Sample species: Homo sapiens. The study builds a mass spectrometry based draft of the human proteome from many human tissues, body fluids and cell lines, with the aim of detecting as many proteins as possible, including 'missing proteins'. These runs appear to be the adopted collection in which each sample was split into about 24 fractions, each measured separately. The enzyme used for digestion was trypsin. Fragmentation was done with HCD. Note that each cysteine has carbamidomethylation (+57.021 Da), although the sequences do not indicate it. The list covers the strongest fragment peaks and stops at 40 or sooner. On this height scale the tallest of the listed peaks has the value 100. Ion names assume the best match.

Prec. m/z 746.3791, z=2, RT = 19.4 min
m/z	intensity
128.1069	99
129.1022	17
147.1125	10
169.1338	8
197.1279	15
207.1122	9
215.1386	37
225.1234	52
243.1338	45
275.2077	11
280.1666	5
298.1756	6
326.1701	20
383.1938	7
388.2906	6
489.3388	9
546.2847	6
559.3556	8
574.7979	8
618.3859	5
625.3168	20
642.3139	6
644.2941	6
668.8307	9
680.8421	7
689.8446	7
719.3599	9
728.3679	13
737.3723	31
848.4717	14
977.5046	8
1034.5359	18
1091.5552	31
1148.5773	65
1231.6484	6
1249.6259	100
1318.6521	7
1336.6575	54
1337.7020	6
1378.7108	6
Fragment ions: 147.1125 y1 +K, 275.2077 y2 +K, 388.2906 y3 +L, 489.3388 y4 +T, 618.3859 y5 +E, 848.4717 y7 +TE, 1034.5359 y9 +GE, 1091.5552 y10 +G, 546.2847 y10++, 1148.5773 y11 +G, 574.7979 y11++, 1249.6259 y12 +T, 625.3168 y12++, 1336.6575 y13 +S, 668.8307 y13++, 243.1338 b2 +[Acetyl]-IS, 644.2941 b7, 129.1022 y1-H2O, 1318.6521 y13-H2O, 225.1234 b2-H2O, 326.1701 b3-H2O, 383.1938 b4-H2O, 128.1069 a1, 215.1386 a2, 737.3723 precursor-H2O++
Likeliest peptide: [Acetyl]-ISTGGGETEETLKK (0.99)
Mods: acetylation on the N-terminus
Formula: C62H106N16O26
Monoisotopic mass: 1490.7464 Da
Mass error: -1.9 ppm
Explained intensity: 85%
Backbone bonds with an ion: 11 of 13
Protein match: Periostin (POSTN, Q15063)
Position in protein: 765-778
Measured neutral mass: 1490.744 Da
Residues the ladder does not order: G6-E7, T8-E9